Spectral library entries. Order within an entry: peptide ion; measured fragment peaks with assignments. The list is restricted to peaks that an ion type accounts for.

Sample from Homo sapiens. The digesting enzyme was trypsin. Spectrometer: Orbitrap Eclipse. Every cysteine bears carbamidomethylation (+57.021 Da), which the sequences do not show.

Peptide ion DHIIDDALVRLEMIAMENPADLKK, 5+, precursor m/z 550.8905
- 1390.732  37 (b12+)
- 1116.569  120 (y10+)
- 1099.547  38 (y10-NH3+)
- 1045.533  141 (y9+)
- 914.493  318 (y8+)
- 897.469  99 (y8-NH3+)
- 896.484  64 (y8-H2O+)
- 893.436  39 (b8+)
- 853.951  94 (b15++ iso1)
- 853.449  63 (b15++)
- 817.931  187 (b14++)
- 785.451  293 (y7+)
- 780.352  639 (b7+)
- 768.425  75 (y7-NH3+)
- 762.341  39 (b7-H2O+)
- 761.389  719 (b13++)
- 752.886  128 (b13-H2O++ iso1)
- 752.384  104 (b13-H2O++)
- 752.355  38 (a7+)
- 709.315  649 (b6+)
- 695.869  939 (b12++)
- 691.304  36 (b6-H2O+)
- 686.864  187 (b12-H2O++)
- 681.376  88 (y18+++)
- 680.851  41 (y12++)
- 671.408  630 (y6+)
- 657.697  456 (y17+++)
- 631.348  75 (b11++)
- 620.002  588 (y16+++)
- 615.331  176 (y11++)
- 594.288  180 (b5+)
- 586.979  34 (y15+++)
- 574.806  39 (b10++)
- 574.355  67 (y5+)
- 558.789  999 (y10++)
- 525.303  73 (internal-PADLK)
- 523.271  514 (y9++)
- 514.756  37 (y9-NH3++)
- 503.318  156 (y4+)
- 498.303  88 (internal-VRLE)
- 479.261  179 (b4+)
- 457.750  193 (y8++)
- 454.236  36 (y12+++)
- 448.745  139 (y8-H2O++)
- 446.170  63 (internal-AMEN)
- 397.208  78 (internal-PADL)
- 393.230  82 (y7++)
- 390.680  70 (b7++)
- 388.292  104 (y3+)
- 375.133  55 (internal-MEN)
- 372.862  116 (y10+++)
- 366.177  450 (b3+)
- 355.161  36 (b6++)
- 349.184  43 (y9+++)
- 348.167  34 (b3-H2O+)
- 336.208  121 (y6++)
- 332.128  41 (internal-AME)
- 284.124  81 (internal-PAD)
- 275.208  58 (y2+)
- 261.090  103 (internal-EM)
- 253.093  496 (b2+)
- 244.093  33 (internal-EN)
- 235.083  33 (b2-H2O+)
- 233.095  58 (internal-EM-CO)
- 231.061  54 (internal-DD)
- 226.082  56 (internal-EN-H2O)
- 225.098  44 (a2+)
- 203.085  99 (internal-AM)
- 185.128  37 (internal-AL)
- 175.090  165 (internal-AM-CO)
Match probability: 99%

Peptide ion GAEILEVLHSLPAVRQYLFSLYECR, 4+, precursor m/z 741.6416
- 1240.641  32 (y20++)
- 1169.650  70 (b21++ iso1)
- 1169.152  43 (b21++)
- 1162.644  62 (b11+)
- 1126.584  93 (y18++)
- 1112.609  114 (b20++)
- 1103.602  102 (b20-H2O++)
- 1070.042  181 (y17++)
- 1069.093  50 (b19++)
- 1049.560  146 (b10+)
- 1031.553  52 (b10-H2O+)
- 1001.513  267 (y16++)
- 996.059  216 (b18++ iso1)
- 995.558  133 (b18++)
- 974.439  74 (y7+)
- 958.500  86 (y15++ iso1)
- 957.997  47 (y15++)
- 946.167  448 (y23+++ iso1)
- 945.832  218 (y23+++)
- 939.517  82 (b17++ iso1)
- 939.017  50 (b17++)
- 903.153  690 (y22+++ iso1)
- 902.819  377 (y22+++)
- 901.455  999 (y14++)
- 892.948  48 (y14-NH3++)
- 865.124  587 (y21+++)
- 853.431  48 (y13++ iso1)
- 852.929  35 (y13++)
- 827.429  206 (y20+++)
- 827.371  150 (y6+)
- 784.414  83 (y19+++)
- 751.727  85 (y18+++ iso1)
- 751.392  51 (y18+++)
- 737.641  76 (prec-NH3++++ iso1)
- 737.388  101 (prec-NH3++++)
- 737.139  50 (prec-H2O++++)
- 713.697  94 (y17+++)
- 712.387  43 (b7+)
- 627.255  446 (y4+)
- 613.318  38 (b6+)
- 601.640  86 (y14+++ iso1)
- 601.306  59 (y14+++)
- 581.826  36 (b11++)
- 572.821  31 (b11-H2O++)
- 525.286  42 (b10++)
- 487.723  44 (y7++)
- 484.276  82 (b5+)
- 464.192  134 (y3+)
- 456.281  36 (a5+)
- 414.189  41 (y6++)
- 371.192  143 (b4+)
- 356.218  32 (internal-EIL)
- 343.197  78 (a4+)
- 342.202  50 (internal-LEV)
- 335.149  105 (y2+)
- 314.131  74 (y4++)
- 258.108  272 (b3+)
- 243.133  118 (internal-EI)
- 230.113  36 (a3+)
- 215.139  89 (internal-EI-CO)
- 201.123  40 (internal-SL)
- 175.119  42 (y1+)
- 173.128  59 (internal-SL-CO)
Match probability: 99%